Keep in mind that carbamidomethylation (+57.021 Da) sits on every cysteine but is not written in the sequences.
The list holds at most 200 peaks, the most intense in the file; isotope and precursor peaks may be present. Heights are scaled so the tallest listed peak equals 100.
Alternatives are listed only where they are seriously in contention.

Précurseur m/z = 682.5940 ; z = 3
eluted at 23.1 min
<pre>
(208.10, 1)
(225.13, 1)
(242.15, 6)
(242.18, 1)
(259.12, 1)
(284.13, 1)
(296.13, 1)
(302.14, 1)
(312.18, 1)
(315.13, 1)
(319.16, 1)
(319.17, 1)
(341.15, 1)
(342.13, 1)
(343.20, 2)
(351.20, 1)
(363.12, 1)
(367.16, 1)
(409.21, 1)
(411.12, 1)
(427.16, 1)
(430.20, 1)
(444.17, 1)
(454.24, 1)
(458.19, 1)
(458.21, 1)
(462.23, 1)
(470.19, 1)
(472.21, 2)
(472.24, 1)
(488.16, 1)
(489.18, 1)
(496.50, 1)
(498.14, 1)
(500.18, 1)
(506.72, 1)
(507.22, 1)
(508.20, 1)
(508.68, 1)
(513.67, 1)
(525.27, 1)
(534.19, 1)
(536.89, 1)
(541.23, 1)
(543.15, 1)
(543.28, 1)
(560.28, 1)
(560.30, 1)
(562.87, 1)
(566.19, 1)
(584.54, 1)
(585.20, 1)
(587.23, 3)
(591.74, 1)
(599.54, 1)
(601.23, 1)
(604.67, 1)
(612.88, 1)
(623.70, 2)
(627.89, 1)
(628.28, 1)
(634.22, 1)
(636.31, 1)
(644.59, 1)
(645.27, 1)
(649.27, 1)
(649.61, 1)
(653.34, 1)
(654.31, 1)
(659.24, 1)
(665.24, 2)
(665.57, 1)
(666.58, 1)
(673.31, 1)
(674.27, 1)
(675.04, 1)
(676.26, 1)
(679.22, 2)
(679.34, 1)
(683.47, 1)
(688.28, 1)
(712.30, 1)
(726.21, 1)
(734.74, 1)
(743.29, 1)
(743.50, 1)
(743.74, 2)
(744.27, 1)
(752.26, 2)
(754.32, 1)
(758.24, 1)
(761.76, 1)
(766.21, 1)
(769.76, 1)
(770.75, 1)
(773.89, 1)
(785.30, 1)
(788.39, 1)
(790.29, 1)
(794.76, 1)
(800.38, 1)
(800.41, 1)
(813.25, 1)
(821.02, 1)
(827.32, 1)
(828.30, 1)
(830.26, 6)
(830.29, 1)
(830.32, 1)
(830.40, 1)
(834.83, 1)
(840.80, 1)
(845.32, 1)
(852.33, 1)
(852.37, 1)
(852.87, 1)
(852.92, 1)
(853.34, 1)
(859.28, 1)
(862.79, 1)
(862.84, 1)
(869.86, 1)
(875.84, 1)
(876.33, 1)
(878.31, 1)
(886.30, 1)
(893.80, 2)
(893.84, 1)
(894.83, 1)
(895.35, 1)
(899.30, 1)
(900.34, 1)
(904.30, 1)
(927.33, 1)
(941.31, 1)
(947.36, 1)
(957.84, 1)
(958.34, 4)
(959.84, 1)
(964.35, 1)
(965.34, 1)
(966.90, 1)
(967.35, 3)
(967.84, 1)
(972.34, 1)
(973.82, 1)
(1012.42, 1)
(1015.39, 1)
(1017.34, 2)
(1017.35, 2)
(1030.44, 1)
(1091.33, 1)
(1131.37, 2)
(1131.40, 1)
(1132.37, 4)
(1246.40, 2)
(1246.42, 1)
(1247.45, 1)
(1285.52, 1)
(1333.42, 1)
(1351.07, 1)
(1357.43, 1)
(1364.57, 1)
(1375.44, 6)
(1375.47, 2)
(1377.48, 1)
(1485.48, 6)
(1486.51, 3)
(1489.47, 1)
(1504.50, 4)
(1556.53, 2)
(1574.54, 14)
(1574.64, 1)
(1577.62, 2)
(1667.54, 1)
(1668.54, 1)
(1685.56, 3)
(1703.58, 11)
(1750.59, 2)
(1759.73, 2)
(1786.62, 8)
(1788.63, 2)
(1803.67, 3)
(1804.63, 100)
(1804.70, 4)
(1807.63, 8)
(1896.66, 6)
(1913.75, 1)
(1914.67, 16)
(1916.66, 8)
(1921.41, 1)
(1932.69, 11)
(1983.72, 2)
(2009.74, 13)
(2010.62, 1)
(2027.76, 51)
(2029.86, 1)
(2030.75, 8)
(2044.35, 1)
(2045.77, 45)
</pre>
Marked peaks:
y(13)+ 1804.63
parent+ 2045.77
y(14)-H2O+ 1914.67
b(12)+ 1574.54
y(12)+ 1703.58
y(14)+ 1932.69
y(13)-H2O+ 1786.62
y(10)-H2O+ 1485.48
y(5)+ 830.26
y(9)+ 1375.44
b(2)+ 242.15
y(14)-NH3++ 958.34
y(4)+ 587.23
y(12)-H2O+ 1685.56
b(12)-H2O+ 1556.53
y(8)++ 623.70
y(3)+ 472.21
y(9)-H2O++ 679.22
b(3)+ 343.20
y(10)-NH3++ 743.74
y(10)++ 752.26
y(7)+ 1131.37
y(13)-H2O++ 893.80
y(8)+ 1246.40
b(9)+ 1030.44
b(5)+ 543.28
y(6)++ 508.68
y(7)++ 566.19
b(4)-H2O+ 454.24
b(4)+ 472.24
b(6)-NH3+ 654.31
b(5)-H2O+ 525.27
b(9)-H2O+ 1012.42
y(14)-H2O++ 957.84
b(7)+ 800.38
b(14)-H2O++ 927.33
y(5)-NH3+ 813.25
TEA internal 302.14
y(2)+ 312.18
QEDD internal 488.16
TEA-H2O internal 284.13
AQED internal 444.17
y(9)-H2O+ 1357.43
Possible identities:
  LQTEAQEDDWY(ph)DCHR 99%
PTMs: phosphorylation on Y11 | Molecular formula: C82H117N24O34PS | Error: -1.0 ppm | Matched intensity: 58% | Cleavages seen: 13 of 14 | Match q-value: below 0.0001 | Protein's organism: Homo sapiens | Measured neutral mass: 2044.760 Da

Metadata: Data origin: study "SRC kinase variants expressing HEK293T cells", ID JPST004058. Organism: Homo sapiens. The digest was prepared with trypsin.